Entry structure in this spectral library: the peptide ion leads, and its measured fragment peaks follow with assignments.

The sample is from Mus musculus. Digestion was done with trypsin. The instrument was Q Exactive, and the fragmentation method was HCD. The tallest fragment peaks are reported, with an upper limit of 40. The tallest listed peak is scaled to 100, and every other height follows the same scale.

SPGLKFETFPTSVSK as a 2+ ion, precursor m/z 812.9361
```
120.081 | 18 "immonium F"
129.103 | 76 "y(1)-H2O"
130.086 | 19 "y(1)-NH3"
147.113 | 31 "y(1)"
157.098 | 20 "a(2)"
185.092 | 19 "b(2)"
216.135 | 16 "y(2)-H2O"
223.108 | 14
224.103 | 18 "b(3)-H2O"
234.146 | 81 "y(2)"
242.114 | 61 "b(3)"
327.203 | 61 "a(4)"
333.215 | 17 "y(3)"
337.188 | 12 "b(4)-H2O"
355.198 | 54 "b(4)"
366.129 | 25
420.246 | 23 "y(4)"
483.294 | 24 "b(5)"
602.319 | 14
612.352 | 12 "b(6)-H2O"
618.348 | 83 "y(6)"
628.824 | 11
630.367 | 16 "b(6)"
635.840 | 22 "y(11)²⁺"
637.829 | 22 "b(12)-H2O²⁺"
692.386 | 17 "y(12)²⁺"
720.896 | 20 "y(13)²⁺"
759.405 | 12 "b(7)"
765.417 | 21 "y(7)"
769.418 | 34 "y(14)²⁺"
803.930 | 96 "prec-H2O²⁺"
860.450 | 14 "b(8)"
866.467 | 30 "y(8)"
989.509 | 14 "b(9)-H2O"
995.506 | 38 "y(9)"
1007.521 | 65 "b(9)"
1142.575 | 100 "y(10)"
1270.669 | 43 "y(11)"
1391.728 | 22 "b(13)"
1440.772 | 11 "y(13)"
```
Match probability: 99%